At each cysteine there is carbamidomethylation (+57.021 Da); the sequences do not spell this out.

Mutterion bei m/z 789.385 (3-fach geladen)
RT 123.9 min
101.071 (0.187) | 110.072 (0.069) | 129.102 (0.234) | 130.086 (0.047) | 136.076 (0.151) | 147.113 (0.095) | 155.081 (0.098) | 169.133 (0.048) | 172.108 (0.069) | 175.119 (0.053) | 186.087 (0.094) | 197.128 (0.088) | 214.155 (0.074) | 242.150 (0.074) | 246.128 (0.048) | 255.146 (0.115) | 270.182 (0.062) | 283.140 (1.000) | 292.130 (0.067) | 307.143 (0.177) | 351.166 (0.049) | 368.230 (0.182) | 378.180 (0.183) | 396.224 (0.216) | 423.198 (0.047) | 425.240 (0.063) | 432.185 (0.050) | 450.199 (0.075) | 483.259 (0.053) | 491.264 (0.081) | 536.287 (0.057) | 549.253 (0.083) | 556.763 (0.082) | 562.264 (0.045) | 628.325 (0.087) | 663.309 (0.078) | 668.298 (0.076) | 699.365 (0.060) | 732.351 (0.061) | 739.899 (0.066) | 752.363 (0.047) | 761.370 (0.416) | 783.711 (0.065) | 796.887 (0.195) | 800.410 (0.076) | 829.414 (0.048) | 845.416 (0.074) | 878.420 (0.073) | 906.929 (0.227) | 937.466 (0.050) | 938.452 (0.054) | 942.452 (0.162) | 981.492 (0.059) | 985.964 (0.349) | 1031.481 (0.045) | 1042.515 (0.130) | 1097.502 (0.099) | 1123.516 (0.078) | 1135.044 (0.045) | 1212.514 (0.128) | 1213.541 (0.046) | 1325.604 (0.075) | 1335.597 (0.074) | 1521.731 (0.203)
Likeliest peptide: PGQISAGYAPVLDCHTAHIACK - 0.99
PTMs: only the fixed ones
Formula: C102H160N30O31S2
Bonds covered: 19 of 21
Protein match: Elongation factor 1-alpha 1 (EEF1A1, P68104)
Taxon: Homo sapiens
Observed mass: 2365.133 Da
Stretches of unproven order: P10-V11, L12-D13
Fragment matches: 147.11 y1 +K | 307.14 y2 +C | 378.18 y3 +A | 491.26 y4 +I | 628.33 y5 +H | 699.37 y6 +A | 800.41 y7 +T | 937.47 y8 +H | 1097.50 y9 +C | 549.25 y9²⁺ | 1325.60 y11 +LD | 663.31 y11²⁺ | 1521.73 y13 +PV | 761.37 y13²⁺ | 796.89 y14²⁺ +A | 878.42 y15²⁺ +Y | 906.93 y16²⁺ +G | 985.96 y18²⁺ +SA | 1042.52 y19²⁺ +I | 1135.04 y21²⁺ +GQ | 155.08 b2 +PG | 283.14 b3 +Q | 396.22 b4 +I | 483.26 b5 +S | 845.42 b9 | 938.45 b18²⁺ | 129.10 y1-H2O | 130.09 y1-NH3 | 752.36 y13-H2O²⁺ | 536.29 b6-H2O | 255.15 a3 | 368.23 a4 | 783.71 precursor-NH3³⁺ | 169.13 int(PV-CO) | 186.09 int(GQ) | 197.13 int(PV) | 214.16 int(QI-CO) | 242.15 int(QI) | 292.13 int(AGY) | 425.24 int(PVLD) | 101.07 immonium Q | 110.07 immonium H | 136.08 immonium Y

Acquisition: Sample species: Homo sapiens. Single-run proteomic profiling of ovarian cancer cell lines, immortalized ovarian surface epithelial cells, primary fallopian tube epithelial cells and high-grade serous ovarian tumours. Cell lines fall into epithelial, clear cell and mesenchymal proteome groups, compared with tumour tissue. Sample conditions: material: cell line; strain: SKOV3IP1. Fragmentation by HCD.